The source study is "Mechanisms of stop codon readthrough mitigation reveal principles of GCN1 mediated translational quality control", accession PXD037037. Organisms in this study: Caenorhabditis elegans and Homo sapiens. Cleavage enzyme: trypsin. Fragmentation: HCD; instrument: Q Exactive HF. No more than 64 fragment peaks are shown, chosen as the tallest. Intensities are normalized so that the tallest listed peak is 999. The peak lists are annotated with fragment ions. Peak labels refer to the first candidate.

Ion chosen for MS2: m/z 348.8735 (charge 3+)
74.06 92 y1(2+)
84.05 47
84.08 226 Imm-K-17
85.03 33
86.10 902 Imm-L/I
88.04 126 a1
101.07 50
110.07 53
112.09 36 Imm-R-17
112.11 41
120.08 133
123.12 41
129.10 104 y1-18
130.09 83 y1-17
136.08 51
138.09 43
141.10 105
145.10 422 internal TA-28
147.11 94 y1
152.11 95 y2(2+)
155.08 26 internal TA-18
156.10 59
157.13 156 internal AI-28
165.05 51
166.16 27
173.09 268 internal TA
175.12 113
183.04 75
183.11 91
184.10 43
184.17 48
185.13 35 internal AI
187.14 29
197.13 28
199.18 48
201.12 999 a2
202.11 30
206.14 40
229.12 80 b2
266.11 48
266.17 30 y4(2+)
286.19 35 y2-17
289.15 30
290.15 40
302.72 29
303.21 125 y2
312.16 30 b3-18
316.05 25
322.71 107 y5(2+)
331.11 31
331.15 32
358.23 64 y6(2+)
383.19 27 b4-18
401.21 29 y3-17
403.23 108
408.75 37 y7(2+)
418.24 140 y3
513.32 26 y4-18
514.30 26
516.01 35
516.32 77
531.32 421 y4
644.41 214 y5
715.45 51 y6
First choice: DLTAILDRK
Confidence: 0.99
Modified residues: none
Chemical formula: C45H81N13O15
Theoretical neutral mass: 1043.5975 Da
Mass error: +1.1 ppm
Explained intensity: 74%
Protein: Tryptophan--tRNA ligase, cytoplasmic (wars-1, G5EDY2)
Position in protein: 91-99
Species: Caenorhabditis elegans
Precursor neutral mass: 1043.599 Da